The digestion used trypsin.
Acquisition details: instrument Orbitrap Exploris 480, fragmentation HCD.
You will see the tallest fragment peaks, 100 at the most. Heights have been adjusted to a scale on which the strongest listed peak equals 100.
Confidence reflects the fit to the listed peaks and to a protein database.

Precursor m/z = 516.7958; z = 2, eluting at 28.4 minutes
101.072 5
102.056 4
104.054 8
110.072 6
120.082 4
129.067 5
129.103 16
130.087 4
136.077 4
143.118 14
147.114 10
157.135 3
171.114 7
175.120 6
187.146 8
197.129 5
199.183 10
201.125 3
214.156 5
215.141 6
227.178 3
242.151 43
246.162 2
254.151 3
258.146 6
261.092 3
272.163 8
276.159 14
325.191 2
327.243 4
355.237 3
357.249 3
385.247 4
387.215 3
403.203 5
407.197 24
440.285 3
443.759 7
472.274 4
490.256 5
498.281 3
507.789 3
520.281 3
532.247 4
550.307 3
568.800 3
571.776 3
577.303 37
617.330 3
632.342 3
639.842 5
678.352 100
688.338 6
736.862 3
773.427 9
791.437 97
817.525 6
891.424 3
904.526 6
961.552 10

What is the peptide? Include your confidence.
AGILTGLMEK (prob. 99%)

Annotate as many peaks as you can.
101.07 [a2] | 102.06 [imm(E)] | 104.05 [imm(M)] | 129.07 [b2] | 129.10 [y1-18] | 130.09 [y1-17] | 143.12 [internal-GI-28] | 147.11 [y1] | 171.11 [internal-GI] | 187.15 [internal-LT-28] | 197.13 [internal-LT-18] | 199.18 [internal-IL-28] | 214.16 [a3] | 215.14 [internal-LT] | 227.18 [internal-IL] | 242.15 [b3] | 254.15 [internal-LTG-18] | 258.15 [y2-18] | 261.09 [internal-ME] | 272.16 [internal-LTG] | 276.16 [y2] | 327.24 [a4] | 355.24 [b4] | 385.25 [internal-GILT] | 387.22 [y7-18^2+] | 403.20 [internal-TGLM] | 407.20 [y3] | 443.76 [y8-18^2+] | 472.27 [y9-18^2+] | 507.79 [precursor-18^2+] | 520.28 [y4] | 577.30 [y5] | 678.35 [y6] | 773.43 [y7-18] | 791.44 [y7] | 904.53 [y8] | 961.55 [y9]

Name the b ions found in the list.
b2, b3 and b4.

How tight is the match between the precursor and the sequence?
Error in ppm: +8.3 (calculated m/z 516.7915).